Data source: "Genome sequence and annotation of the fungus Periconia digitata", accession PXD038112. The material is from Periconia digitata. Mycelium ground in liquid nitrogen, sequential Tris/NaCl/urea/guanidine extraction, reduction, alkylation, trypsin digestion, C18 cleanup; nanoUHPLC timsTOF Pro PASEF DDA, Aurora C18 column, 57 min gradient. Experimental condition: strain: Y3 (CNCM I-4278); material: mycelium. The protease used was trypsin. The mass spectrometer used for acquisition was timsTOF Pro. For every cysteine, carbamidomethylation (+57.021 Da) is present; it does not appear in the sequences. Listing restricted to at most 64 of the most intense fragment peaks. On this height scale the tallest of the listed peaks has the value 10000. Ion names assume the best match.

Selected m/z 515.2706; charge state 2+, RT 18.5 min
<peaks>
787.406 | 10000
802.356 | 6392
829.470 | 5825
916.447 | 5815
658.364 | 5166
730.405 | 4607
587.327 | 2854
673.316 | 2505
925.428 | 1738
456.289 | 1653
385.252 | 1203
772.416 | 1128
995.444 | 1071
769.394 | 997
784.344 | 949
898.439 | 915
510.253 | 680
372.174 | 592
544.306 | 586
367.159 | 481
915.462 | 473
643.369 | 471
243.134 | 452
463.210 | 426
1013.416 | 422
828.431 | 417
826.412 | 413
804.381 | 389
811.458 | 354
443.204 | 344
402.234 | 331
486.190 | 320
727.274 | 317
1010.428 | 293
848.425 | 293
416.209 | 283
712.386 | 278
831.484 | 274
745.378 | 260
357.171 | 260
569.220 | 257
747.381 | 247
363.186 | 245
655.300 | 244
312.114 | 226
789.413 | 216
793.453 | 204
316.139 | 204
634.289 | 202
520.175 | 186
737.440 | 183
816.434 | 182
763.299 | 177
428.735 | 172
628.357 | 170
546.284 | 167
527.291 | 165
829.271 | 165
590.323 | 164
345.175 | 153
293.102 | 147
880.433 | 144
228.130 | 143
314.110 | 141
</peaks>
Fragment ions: y7 (787.41), y8 (916.45), y6 (658.36), y5 (587.33), y4 (456.29), y3 (385.25), y7-H2O (769.39), y8-H2O (898.44), b3 (372.17), b2 (243.13)
Proposed peptide: IEEAMAPIR, firm, 99%
Mods: none
Molecular formula: C44H76N12O14S
Calculated mass: 1028.5325 Da
Precursor error: -5.6 ppm
Intensity explained: 44%
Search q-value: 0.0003
From protein: Uncharacterized protein (PDIGIT_LOCUS14854, A0A9W4UUE8)
Residues: 234-242
Species: Periconia digitata